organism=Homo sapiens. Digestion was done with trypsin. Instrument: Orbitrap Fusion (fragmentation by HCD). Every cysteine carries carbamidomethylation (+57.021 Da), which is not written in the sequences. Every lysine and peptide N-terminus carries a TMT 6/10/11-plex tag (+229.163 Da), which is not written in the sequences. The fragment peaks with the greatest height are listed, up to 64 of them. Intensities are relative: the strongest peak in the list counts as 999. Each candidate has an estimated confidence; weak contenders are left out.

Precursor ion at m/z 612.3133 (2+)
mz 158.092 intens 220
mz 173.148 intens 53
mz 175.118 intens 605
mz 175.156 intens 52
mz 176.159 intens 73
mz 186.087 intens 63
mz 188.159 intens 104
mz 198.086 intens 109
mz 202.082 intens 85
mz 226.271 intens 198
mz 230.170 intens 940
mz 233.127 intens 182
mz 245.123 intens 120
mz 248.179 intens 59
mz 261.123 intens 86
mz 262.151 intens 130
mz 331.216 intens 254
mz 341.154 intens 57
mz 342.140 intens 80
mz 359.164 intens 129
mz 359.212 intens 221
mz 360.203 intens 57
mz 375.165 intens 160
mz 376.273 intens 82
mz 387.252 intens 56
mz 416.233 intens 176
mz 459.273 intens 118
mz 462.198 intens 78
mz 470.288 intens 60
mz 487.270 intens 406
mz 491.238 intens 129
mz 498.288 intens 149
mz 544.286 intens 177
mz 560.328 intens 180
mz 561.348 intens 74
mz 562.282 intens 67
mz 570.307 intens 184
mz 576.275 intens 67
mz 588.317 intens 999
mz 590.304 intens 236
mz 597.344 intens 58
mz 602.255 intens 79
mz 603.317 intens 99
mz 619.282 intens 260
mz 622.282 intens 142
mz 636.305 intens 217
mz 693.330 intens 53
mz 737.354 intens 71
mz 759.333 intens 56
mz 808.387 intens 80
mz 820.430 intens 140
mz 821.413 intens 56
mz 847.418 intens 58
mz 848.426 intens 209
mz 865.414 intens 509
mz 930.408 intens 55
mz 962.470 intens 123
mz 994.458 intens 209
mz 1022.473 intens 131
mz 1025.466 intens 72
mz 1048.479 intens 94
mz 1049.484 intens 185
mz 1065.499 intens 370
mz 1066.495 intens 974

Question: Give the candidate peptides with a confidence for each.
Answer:
* EGATPYNSR [secure, 99%]

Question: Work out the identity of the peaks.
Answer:
- y1, 175.118
- y2, 262.151
- y5, 636.305
- y6, 737.354
- y7, 808.387
- y8, 865.414
- b1, 359.212
- b2, 416.233
- b3, 487.270
- b4, 588.317
- b6, 848.426
- b7, 962.470
- y1-NH3, 158.092
- y2-NH3, 245.123
- y3-NH3, 359.164
- y4-H2O++, 261.123
- y5-NH3, 619.282
- b4-H2O, 570.307
- a1, 331.216
- a3, 459.273
- NS internal, 202.082
- PYN internal, 375.165
- PYNS internal, 462.198
- tag ion, 230.170

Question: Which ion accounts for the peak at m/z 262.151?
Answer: Assignment for m/z 262.151: y2, i.e. the last 2 residues (SR), charge 1+.

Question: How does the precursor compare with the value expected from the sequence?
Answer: The calculated m/z is 612.3145, so the error is -2.0 ppm.

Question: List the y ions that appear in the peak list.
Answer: y1, y2, y5, y6, y7 and y8.